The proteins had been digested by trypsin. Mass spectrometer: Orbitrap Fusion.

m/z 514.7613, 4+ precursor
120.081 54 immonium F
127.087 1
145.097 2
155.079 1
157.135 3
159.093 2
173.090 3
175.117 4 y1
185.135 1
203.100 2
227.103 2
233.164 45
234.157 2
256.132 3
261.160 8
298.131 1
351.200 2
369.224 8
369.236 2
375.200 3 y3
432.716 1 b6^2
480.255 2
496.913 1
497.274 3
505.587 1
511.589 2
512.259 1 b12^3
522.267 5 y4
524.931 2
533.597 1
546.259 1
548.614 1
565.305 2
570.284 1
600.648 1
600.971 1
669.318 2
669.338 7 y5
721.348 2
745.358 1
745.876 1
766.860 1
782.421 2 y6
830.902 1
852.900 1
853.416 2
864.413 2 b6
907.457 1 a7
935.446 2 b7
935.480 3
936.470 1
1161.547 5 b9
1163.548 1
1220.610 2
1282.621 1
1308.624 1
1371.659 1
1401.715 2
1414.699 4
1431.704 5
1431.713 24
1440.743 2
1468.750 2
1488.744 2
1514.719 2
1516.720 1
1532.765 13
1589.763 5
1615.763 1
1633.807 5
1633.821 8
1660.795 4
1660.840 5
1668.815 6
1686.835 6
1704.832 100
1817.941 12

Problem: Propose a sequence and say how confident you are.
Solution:
  RHPYFYAPELLFFAER 99%